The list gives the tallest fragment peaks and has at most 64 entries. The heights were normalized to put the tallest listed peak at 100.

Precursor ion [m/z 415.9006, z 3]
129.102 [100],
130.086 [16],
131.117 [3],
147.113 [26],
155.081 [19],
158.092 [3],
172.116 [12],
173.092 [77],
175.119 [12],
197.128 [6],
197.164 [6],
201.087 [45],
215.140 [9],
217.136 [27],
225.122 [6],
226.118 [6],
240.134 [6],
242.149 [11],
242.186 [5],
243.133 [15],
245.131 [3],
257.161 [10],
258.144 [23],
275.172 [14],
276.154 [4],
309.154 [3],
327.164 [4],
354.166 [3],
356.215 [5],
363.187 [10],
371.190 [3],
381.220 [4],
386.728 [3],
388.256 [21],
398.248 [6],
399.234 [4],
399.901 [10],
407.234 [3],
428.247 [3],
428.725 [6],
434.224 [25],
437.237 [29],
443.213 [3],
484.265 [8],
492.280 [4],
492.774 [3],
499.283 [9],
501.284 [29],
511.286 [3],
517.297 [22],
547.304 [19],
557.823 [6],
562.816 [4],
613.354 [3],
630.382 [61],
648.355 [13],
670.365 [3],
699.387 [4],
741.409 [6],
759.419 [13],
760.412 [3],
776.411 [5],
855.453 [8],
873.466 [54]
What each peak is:
  129.102 y1-H2O
  130.086 y1-NH3
  147.113 y1
  173.092 y3-H2O++
  197.128 int(TL-H2O)
  215.140 int(TL)
  217.136 a2
  226.118 int(PQ)
  242.186 int(IK)
  245.131 b2
  258.144 y2-H2O
  276.154 y2
  309.154 int(PQT-H2O)
  327.164 int(PQT)
  363.187 y3
  428.725 y8-NH3++
  434.224 y4
  437.237 y8++
  492.280 y9-H2O++
  492.774 y9-NH3++
  501.284 y9++
  511.286 int(PQTLA)
  547.304 y5
  557.823 y10++
  648.355 y6
  699.387 b6
  776.411 y7
  855.453 y8-H2O
  873.466 y8
Assignment: MIKPQTLASEK
Posterior probability: 99%
Elemental formula: C54H96N14O17S | Cleavages seen: 10 of 10 | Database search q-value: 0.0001 | From protein: Peroxiredoxin-like 2A (PRXL2A, Q9BRX8) | Precursor neutral mass: 1244.680 Da | Residues the ladder does not order: none

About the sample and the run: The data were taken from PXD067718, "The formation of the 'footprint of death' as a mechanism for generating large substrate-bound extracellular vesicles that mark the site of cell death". The specimen is from Homo sapiens. Conditions of this sample: strain: A431; treatment: BH3-mimetic cocktail (ABT-737 plus S63845); dose: 2.5 µM ABT-737, 0.5 µM S63845. The enzyme used for digestion was trypsin. Fragmentation was carried out by HCD, with Orbitrap Eclipse as the instrument.